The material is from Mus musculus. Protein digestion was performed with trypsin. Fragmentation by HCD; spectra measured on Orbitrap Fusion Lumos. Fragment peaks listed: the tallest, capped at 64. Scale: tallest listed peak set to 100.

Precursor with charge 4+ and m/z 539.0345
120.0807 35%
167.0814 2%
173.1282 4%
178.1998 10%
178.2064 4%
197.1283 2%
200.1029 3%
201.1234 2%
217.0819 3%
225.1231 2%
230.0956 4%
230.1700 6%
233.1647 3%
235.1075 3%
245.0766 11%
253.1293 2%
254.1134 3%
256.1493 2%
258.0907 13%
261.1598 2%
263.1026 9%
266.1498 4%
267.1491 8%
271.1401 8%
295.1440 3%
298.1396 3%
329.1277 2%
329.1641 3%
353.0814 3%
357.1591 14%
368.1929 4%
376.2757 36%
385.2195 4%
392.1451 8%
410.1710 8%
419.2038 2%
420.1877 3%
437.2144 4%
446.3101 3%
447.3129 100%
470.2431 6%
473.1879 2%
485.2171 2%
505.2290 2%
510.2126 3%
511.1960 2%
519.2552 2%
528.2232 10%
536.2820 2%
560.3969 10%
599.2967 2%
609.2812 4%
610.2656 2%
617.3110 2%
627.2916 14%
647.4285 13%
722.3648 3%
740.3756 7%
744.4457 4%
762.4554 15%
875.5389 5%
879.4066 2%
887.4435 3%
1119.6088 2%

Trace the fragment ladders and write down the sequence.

The neutral mass is 2152.109 Da for the 4+ precursor at m/z 539.0345.

From a start of water plus a proton (19.018), the y ions read from the C-terminal end:
y1 376.2757: +357.2579 = K(+229.16)
y2 447.3129: +71.0372 = A
y3 560.3969: +113.0840 = L/I
y4 647.4285: +87.0316 = S
y5 762.4554: +115.0269 = D
y6 875.5389: +113.0835 = L/I
y8 1119.6088: +244.0699 = a gap that could be D + E, or M(+15.99) + P
Step from the last y ion to MH+: 1033.51 = a stretch of undetermined residues

The b-ion series, read from the N-terminus, with a start of 1.007 (one proton):
b2 200.1029: +199.0956 = a gap that could be A + Q
b3 271.1401: +71.0372 = A
b4 368.1929: +97.0528 = P
b5 528.2232: +160.0303 = C(+57.02)
b6 627.2916: +99.0684 = V
b7 740.3756: +113.0840 = L/I
b8 887.4435: +147.0679 = F

Given the precursor mass, the b ion at 887.4435 and the y ion at 1119.6088 break bonds that are 147.07 apart: F

From these steps alone: <199.0956>APC(cam)VLFF<244.0699>LDSLAK(tmt). Each L may be isoleucine.

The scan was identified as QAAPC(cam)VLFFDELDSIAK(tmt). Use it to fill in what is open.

199.0956: QA, 199.096 by calculation
244.0699: DE, 244.070 by calculation
Whole peptide: calculated 2152.108 Da, measured 2152.109.

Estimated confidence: secure, 99%
Assigned peaks:
447.3129: y2
376.2757: y1
120.0807: imm F
762.4554: y5
627.2916: b6
357.1591: internal PC(cam)V
647.4285: y4
258.0907: internal PC(cam)
245.0766: internal DE
560.3969: y3
528.2232: b5
263.1026: internal FD
410.1710: internal FFD
267.1491: internal FF-CO
392.1451: internal FDE
271.1401: b3
740.3756: b7
230.1700: whole tag
470.2431: internal PC(cam)VL
875.5389: y6
609.2812: b6-H2O
173.1282: internal SI-CO
230.0956: internal PC(cam)-CO
368.1929: b4
744.4457: y5-H2O
200.1029: b2
510.2126: b5-H2O
295.1440: internal FF
887.4435: b8
233.1647: internal LF-CO
235.1075: internal FD-CO
722.3648: b7-H2O
217.0819: internal DE-CO
254.1134: b3-NH3
329.1277: internal APC(cam)
253.1293: b3-H2O
599.2967: a6
610.2656: b6-NH3
505.2290: internal FDEL
473.1879: internal DELD
617.3110: internal PC(cam)VLF
511.1960: b5-NH3
1119.6088: y8
201.1234: internal SI
261.1598: internal LF